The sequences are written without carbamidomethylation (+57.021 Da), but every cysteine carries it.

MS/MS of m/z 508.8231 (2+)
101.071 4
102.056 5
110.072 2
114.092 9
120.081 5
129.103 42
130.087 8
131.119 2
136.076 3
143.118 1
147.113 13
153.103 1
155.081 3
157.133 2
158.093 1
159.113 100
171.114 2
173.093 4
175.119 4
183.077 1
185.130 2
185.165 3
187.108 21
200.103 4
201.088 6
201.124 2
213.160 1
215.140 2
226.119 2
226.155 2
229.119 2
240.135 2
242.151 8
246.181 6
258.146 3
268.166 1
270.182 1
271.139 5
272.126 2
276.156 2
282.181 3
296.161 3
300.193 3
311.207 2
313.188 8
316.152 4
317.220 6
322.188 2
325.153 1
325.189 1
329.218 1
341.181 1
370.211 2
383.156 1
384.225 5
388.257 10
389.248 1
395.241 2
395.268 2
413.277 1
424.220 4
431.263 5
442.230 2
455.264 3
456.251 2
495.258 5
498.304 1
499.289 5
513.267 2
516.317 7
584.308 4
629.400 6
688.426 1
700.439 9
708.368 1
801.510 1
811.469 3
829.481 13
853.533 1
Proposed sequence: SKIVSLIEK - 0.90
Mods: none | Elemental formula: C46H85N11O14 | Calculated monoisotopic mass: 1015.6277 Da | Share of listed intensity explained: 18% | Bonds covered: 4 of 8 | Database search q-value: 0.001 | Precursor neutral mass: 1015.632 Da | Order not shown by the fragments: S1-K2, V4-I7
Identified fragments: 129.103 (y1-H2O), 147.113 (y1), 130.087 (y1-NH3), 102.056 (E immonium), 258.146 (y2-H2O), 276.156 (y2), 311.207 (b3-H2O), 801.510 (y7), 688.426 (y6), 329.218 (b3)
Likely interfering peptide: SVEALQAAVK (2+), giving 187.108 (b2), 246.181 (y2), 316.152 (b3), 317.220 (y3), 388.257 (y4), 516.317 (y5), 629.400 (y6), 700.439 (y7), 829.481 (y8)

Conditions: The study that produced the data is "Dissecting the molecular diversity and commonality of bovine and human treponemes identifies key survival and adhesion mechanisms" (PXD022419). Comparative genomics of bovine digital dermatitis treponemes, human treponemes and a bovine gastrointestinal treponeme, supported by shotgun proteomics of the sequenced strains grown in routine culture. Proteomes were used to confirm expression of genes unique to bovine strains, such as the phosphate utilisation cluster and the mannuronic acid sugar pathway. Digestion enzyme: trypsin. Instrument for these spectra: Q Exactive.